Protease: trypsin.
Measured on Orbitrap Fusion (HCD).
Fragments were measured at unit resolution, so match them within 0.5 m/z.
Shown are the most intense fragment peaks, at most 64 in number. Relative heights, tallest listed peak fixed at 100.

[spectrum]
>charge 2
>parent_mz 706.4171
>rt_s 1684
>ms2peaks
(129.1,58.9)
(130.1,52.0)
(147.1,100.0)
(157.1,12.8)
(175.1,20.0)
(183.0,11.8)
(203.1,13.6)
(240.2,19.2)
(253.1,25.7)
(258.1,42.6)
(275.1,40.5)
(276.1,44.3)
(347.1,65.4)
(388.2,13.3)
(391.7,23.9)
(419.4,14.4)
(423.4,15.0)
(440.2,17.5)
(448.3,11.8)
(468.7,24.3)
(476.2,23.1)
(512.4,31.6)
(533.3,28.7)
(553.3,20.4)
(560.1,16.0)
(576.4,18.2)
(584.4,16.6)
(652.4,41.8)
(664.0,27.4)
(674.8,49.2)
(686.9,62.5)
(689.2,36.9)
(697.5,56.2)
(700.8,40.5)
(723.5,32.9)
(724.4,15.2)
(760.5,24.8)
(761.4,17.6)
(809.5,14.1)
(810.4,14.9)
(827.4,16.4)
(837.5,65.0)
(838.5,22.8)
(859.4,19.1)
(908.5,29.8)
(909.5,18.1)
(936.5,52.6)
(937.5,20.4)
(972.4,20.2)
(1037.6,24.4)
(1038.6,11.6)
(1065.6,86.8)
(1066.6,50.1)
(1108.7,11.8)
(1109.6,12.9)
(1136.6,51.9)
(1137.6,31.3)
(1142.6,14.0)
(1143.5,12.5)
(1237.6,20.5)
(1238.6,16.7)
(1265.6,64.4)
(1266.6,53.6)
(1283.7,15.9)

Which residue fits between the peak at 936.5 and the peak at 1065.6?
The peaks are 129.1 apart, matching glutamate (E) with residue mass 129.0.

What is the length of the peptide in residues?
Its length is 14 residues.

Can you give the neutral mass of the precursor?
Subtract 1.00728 from the m/z and multiply the result by 2: 1410.820 Da.

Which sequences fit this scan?
#1 IRAVLVAGGVEAEK (prob. 0.99)

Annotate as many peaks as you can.
| m/z | ion |
|---|---|
| 147.1 | y1 |
| 1065.6 | b11 |
| 347.1 | y3 |
| 837.5 | b9 |
| 1265.6 | b13 |
| 129.1 | y1-H2O |
| 697.5 | p-H2O²⁺ |
| 1266.6 | b13 13C |
| 936.5 | b10 |
| 1136.6 | b12 |
| 1066.6 | b11 13C |
| 276.1 | y2 |
| 258.1 | y2-H2O |
| 652.4 | b6 |
| 689.2 | y7 |
| 723.5 | b7 |
| 1137.6 | b12 13C |
| 908.5 | a10 |
| 533.3 | b11²⁺ |
| 253.1 | b2-NH3 |
| 760.5 | y8 |
| 1037.6 | a11 |
| 468.7 | b10²⁺ |
| 476.2 | y4 |
| 838.5 | b9 13C |
| 1237.6 | a13 |
| 937.5 | b10 13C |
| 553.3 | b5 |
| 972.4 | y10 |
| 859.4 | y9 |
| 440.2 | b4 |
| 724.4 | b7 13C |
| 423.4 | b4-NH3 |
| 419.4 | b9²⁺ |
| 809.5 | a9 |
| 1142.6 | y12 |
| 1143.5 | y12 13C |
| 1108.7 | a12 |

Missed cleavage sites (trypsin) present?
n = 1; after R2.